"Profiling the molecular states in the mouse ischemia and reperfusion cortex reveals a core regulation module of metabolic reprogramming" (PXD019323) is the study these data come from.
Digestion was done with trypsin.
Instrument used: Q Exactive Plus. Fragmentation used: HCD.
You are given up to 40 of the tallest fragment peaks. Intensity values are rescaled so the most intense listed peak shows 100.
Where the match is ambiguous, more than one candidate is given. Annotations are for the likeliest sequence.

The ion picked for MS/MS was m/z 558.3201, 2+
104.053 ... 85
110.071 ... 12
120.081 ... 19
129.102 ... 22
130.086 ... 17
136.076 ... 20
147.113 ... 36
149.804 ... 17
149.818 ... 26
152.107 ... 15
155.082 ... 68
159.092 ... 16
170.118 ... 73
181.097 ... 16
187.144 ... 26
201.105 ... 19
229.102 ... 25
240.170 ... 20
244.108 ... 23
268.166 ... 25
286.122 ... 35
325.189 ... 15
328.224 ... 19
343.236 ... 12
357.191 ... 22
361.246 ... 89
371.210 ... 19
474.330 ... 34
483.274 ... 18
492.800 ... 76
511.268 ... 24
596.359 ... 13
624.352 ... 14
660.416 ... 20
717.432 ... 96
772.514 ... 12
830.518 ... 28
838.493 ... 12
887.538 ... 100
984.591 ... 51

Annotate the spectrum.
m/z 104.053: immonium M
m/z 129.102: y1-H2O
m/z 130.086: y1-NH3
m/z 147.113: y1
m/z 155.082: internal-PG
m/z 159.092: immonium W
m/z 201.105: a2
m/z 229.102: b2
m/z 244.108: internal-GW
m/z 268.166: internal-PGI
m/z 286.122: b3
m/z 325.189: internal-PGIG
m/z 328.224: internal-LK[hydroxyisobutyryl]
m/z 343.236: y2-H2O
m/z 357.191: internal-IGW
m/z 361.246: y2
m/z 474.330: y3
m/z 492.800: y8^2+
m/z 511.268: internal-PGIGW
m/z 624.352: internal-PGIGWL
m/z 660.416: y4
m/z 717.432: y5
m/z 830.518: y6
m/z 887.538: y7
m/z 984.591: y8

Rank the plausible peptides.
MPGIGWLK[hydroxyisobutyryl]K - 90%